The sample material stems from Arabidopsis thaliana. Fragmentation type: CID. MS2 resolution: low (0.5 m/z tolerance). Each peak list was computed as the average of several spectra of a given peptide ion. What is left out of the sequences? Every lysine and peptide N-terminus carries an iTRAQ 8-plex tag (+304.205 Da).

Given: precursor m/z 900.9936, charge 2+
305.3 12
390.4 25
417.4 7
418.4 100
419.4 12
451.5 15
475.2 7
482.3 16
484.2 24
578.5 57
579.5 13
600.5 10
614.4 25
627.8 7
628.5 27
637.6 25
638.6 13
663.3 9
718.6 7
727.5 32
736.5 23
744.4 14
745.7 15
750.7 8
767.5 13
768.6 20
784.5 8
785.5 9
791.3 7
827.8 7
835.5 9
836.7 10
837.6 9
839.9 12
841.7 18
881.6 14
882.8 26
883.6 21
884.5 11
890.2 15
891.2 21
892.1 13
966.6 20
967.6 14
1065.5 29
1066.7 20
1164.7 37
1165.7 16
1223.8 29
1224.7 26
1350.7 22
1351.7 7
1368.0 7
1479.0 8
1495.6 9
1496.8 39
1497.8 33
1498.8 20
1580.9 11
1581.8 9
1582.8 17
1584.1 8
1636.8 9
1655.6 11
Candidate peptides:
1. SADSATEVVGEK - very high, 99%
PTMs: only the fixed ones
Calculated mass: 1799.9726 Da
Bonds covered: 4 of 11
Protein: Protein disulfide isomerase-like 1-2 (PDIL1-2, Q9SRG3)
Protein positions: 148-159
Protein's organism: Arabidopsis thaliana
Order not fixed by the main ion series: S1-D3, S4-E7, G10-E11
Annotation: y1 451.5 | y3 637.6 | y5 835.5 | y9 1223.8 | b3 578.5 | b7 966.6 | b9 1164.7 | b11 1350.7 | b5 or y4 736.5 | b8 or y7 1065.5 | b3 M+1 579.5 | y3 M+1 638.6 | b7 M+1 967.6 | b9 M+1 1165.7 | y9 M+1 1224.7 | b11 M+1 1351.7